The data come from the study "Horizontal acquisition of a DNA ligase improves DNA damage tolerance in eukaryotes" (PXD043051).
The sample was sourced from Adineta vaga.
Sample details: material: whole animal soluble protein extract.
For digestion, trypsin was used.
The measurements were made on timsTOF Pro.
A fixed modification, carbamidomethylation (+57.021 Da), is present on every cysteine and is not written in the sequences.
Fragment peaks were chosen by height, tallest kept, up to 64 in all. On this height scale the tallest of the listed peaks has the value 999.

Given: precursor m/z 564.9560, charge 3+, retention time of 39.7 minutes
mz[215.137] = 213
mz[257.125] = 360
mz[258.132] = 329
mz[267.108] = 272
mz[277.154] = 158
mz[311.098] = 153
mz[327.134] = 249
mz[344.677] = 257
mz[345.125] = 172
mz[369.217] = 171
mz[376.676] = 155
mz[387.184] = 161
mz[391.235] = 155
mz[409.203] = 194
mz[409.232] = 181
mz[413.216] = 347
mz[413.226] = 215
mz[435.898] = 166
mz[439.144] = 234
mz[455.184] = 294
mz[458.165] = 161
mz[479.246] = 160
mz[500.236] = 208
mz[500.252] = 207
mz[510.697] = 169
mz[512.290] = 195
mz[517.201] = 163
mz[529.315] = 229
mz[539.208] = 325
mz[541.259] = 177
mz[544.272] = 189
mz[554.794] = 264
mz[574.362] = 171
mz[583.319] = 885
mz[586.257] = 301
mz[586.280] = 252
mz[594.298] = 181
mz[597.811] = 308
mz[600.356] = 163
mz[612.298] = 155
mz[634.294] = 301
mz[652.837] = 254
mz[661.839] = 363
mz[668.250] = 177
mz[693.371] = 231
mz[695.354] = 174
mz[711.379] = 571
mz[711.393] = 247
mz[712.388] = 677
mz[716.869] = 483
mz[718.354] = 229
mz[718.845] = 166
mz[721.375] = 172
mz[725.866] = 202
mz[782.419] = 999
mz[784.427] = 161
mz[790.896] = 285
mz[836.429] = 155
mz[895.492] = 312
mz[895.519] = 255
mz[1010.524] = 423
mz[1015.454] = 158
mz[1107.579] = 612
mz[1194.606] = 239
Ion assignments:
y(3) +HEK 413.22
y(4) +V 512.29
y(5) +A 583.32
y(6) +Q 711.38
y(7) +A 782.42
y(8) +I 895.49
y(9) +D 1010.52
y(10) +P 1107.58
y(11) +S 1194.61
y(11)^2+ 597.81
y(12)^2+ +Q 661.84
y(13)^2+ +Q 725.87
b(5) 586.28
y(6)-18 693.37
y(12)-18^2+ 652.84
y(13)-18^2+ 716.87
a(2) 215.14
int. QQ 257.13
int. HE 267.11
Call: IEQQSPDIAQAVHEK
P(correct): 50%
Not ruled out: LEQQSPDIAQAVHEK 50%
The sequence fits with Ile and with Leu.
Measured neutral mass: 1691.846 Da